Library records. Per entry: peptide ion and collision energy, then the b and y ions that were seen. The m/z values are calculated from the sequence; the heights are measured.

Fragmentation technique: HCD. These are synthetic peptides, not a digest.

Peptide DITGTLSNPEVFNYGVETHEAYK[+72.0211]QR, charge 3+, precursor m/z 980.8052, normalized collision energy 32
175.119[94.4] = y1; 229.118[76.2] = b2; 303.178[10.5] = y2; 330.166[30.8] = b3; 387.187[16.0] = b4; 488.235[33.4] = b5
502.251[9.5] = y7²⁺; 503.294[35.4] = y3; 601.319[13.7] = b6; 666.357[43.1] = y4; 688.351[7.1] = b7; 695.341[13.8] = y11²⁺
737.394[50.0] = y5; 833.895[22.4] = y13²⁺; 866.437[31.9] = y6; 907.429[77.6] = y14²⁺; 956.963[23.5] = y15²⁺; 1003.496[24.7] = y7
1021.484[13.3] = y16²⁺; 1070.011[100.0] = y17²⁺; 1102.511[4.7] = b20²⁺; 1104.543[24.3] = y8; 1127.032[25.1] = y18²⁺; 1127.558[5.7] = b11
1170.548[44.4] = y19²⁺; 1219.561[7.6] = b22²⁺; 1227.090[7.1] = y20²⁺; 1233.586[40.0] = y9; 1332.654[15.0] = y10; 1356.649[23.7] = y23²⁺
1388.669[4.5] = b13; 1389.676[51.0] = y11; 1552.739[11.3] = y12; 1666.782[4.1] = y13; 1813.850[18.4] = y14; 1912.919[4.6] = y15

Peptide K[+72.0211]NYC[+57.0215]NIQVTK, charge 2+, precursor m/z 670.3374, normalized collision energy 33
147.113[34.3] = y1; 248.160[83.3] = y2; 315.166[100.0] = b2; 347.229[44.6] = y3; 475.287[50.8] = y4; 478.230[59.8] = b3
588.372[21.6] = y5; 702.414[40.9] = y6; 1092.514[3.8] = b8

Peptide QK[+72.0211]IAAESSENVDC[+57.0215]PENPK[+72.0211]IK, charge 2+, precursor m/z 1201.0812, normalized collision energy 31
147.113[46.5] = y1; 260.197[6.9] = y2; 329.182[28.1] = b2; 442.266[58.9] = b3; 460.313[21.2] = y3; 513.303[7.7] = b4
557.366[100.0] = y4; 584.340[13.6] = b5; 671.409[22.4] = y5; 713.383[6.7] = b6; 844.893[9.5] = y14²⁺; 897.504[83.2] = y7
1036.994[20.5] = y18²⁺; 1229.601[9.6] = b11

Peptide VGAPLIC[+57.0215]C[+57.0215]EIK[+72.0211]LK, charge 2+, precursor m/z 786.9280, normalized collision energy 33
147.113[59.4] = y1; 157.097[94.0] = b2; 228.134[33.2] = b3; 260.197[48.9] = y2; 325.187[20.5] = b4; 438.271[43.4] = b5
460.313[100.0] = y3; 551.355[7.6] = b6; 573.397[46.5] = y4; 702.440[23.1] = y5; 1000.459[29.6] = b9; 1313.659[10.3] = b11

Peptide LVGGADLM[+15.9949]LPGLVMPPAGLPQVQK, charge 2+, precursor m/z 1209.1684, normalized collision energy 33
213.160[12.4] = b2; 599.351[52.3] = y5; 712.435[17.1] = y6; 773.386[16.8] = b8; 1034.599[100.0] = y10; 1531.866[37.7] = y15

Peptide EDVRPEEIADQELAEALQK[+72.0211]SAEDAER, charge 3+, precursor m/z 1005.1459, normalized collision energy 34
175.119[64.3] = y1; 245.077[9.3] = b2; 304.162[13.9] = y2; 375.199[37.6] = y3; 490.226[27.9] = y4; 500.246[14.1] = b4
520.256[6.4] = b9²⁺; 577.770[16.2] = b10²⁺; 619.268[13.5] = y5; 641.799[11.5] = b11²⁺; 690.305[37.5] = y6; 706.320[40.6] = b12²⁺
762.862[13.4] = b13²⁺; 777.337[100.0] = y7; 798.381[7.7] = b14²⁺; 855.384[15.2] = b7; 898.421[5.8] = b16²⁺; 968.468[24.7] = b8
977.453[81.4] = y8; 1039.505[17.7] = b9; 1080.027[10.7] = y19²⁺; 1105.512[64.7] = y9; 1154.532[37.1] = b10; 1218.596[44.7] = y10
1282.591[14.6] = b11; 1289.633[36.5] = y11; 1411.634[34.0] = b12; 1418.676[27.5] = y12; 1489.713[11.3] = y13; 1524.718[16.0] = b13
1595.755[12.5] = b14